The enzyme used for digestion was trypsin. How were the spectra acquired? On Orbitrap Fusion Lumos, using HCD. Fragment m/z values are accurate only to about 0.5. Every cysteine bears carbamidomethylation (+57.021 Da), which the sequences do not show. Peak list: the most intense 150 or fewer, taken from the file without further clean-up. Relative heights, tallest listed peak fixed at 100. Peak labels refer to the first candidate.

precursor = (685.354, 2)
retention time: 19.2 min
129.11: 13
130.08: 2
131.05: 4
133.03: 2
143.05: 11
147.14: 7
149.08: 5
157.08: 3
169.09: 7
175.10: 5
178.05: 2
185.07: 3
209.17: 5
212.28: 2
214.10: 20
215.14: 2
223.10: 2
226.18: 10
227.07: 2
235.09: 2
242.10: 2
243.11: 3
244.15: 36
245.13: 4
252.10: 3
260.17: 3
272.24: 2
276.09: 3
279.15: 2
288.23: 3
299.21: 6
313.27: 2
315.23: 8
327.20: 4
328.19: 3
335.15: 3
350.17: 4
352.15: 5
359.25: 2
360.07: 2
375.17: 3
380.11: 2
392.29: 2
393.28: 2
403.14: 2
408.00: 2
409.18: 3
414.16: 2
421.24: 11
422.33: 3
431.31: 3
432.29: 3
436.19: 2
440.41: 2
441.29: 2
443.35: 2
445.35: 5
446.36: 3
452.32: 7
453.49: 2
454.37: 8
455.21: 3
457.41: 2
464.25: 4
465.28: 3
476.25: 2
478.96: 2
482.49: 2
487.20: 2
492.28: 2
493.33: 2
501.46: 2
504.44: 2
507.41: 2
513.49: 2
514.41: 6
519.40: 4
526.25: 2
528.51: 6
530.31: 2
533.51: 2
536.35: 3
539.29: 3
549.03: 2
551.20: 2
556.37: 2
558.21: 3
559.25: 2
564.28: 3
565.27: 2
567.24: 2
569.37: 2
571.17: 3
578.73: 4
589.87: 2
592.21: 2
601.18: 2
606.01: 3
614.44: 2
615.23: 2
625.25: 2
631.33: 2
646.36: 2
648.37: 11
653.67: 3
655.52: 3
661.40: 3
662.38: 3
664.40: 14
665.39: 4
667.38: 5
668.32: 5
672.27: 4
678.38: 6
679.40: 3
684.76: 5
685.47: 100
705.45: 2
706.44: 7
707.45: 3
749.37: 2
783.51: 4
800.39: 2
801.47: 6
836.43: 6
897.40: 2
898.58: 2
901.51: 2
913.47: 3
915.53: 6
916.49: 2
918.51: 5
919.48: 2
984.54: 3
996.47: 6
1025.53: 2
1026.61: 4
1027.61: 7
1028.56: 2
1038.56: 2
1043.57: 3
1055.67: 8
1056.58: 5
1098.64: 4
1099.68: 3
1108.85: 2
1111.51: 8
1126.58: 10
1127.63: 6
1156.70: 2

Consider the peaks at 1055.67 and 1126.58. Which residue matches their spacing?
Spacing 70.91 -> alanine (A), residue mass 71.04.

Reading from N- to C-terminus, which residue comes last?
Lysine, written K.

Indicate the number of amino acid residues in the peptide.
It has 13 residues.

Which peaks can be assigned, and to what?
mz,ion
147.14,y_1
244.15,y_2
315.23,y_3
452.32,y_4
567.24,y_5
664.40,y_6
801.47,y_7
915.53,y_8
1043.57,y_9
1156.70,y_10
143.05,b_2
214.10,b_3
327.20,b_4
569.37,b_6
706.44,b_7
918.51,b_9
1055.67,b_10
1126.58,b_11
129.11,y_1-H2O
226.18,y_2-H2O
646.36,y_6-H2O
1025.53,y_9-H2O
901.51,b_9-NH3
1038.56,b_10-NH3
299.21,a_4
678.38,a_7
453.49,y_4 isotope
665.39,y_6 isotope
707.45,b_7 isotope
916.49,y_8 isotope
919.48,b_9 isotope
1056.58,b_10 isotope
1127.63,b_11 isotope

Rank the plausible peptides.
AAALQNHPDHAPK [0.99]